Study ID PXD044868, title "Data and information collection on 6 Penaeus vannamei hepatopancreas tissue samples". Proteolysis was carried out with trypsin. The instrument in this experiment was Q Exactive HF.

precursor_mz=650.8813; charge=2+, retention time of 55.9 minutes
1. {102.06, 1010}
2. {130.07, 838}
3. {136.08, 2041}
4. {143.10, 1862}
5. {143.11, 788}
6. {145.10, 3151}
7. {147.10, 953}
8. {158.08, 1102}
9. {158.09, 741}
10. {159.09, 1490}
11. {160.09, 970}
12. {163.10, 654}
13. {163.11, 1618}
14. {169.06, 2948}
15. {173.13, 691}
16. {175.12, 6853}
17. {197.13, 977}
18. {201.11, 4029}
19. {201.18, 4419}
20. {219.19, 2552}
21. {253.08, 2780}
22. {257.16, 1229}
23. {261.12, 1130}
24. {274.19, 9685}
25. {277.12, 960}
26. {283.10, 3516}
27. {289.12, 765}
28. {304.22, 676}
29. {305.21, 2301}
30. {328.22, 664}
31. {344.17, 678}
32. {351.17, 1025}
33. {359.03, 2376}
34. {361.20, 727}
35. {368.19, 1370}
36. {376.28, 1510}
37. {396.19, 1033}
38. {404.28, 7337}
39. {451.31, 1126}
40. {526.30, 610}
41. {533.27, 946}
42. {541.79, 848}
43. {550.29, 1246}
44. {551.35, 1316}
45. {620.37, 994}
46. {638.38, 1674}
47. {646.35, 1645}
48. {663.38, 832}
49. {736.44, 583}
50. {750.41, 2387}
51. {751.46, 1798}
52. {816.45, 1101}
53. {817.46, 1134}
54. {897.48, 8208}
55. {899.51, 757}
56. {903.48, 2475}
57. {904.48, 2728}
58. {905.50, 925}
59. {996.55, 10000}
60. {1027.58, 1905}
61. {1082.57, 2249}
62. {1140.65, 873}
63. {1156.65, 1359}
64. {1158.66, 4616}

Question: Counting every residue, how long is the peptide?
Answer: It contains 8 residues.

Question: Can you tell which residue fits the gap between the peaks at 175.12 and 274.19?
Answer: The separation is 99.07, consistent with valine (V) at residue mass 99.07.

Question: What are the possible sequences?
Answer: (itraq8)-VFSIFEVR
Confidence in the match: 0.99
Could also be: n/a

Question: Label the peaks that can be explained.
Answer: 102.06 is Imm-E | 158.09 is y1-NH3 | 175.12 is y1 | 257.16 is y2-NH3 | 274.19 is y2 | 376.28 is a1 | 404.28 is b1 | 533.27 is y4-NH3 | 550.29 is y4 | 551.35 is b2 | 620.37 is b3-H2O | 638.38 is b3 | 646.35 is y5-NH3 | 663.38 is y5 | 750.41 is y6 | 751.46 is b4 | 897.48 is y7 | 1027.58 is b6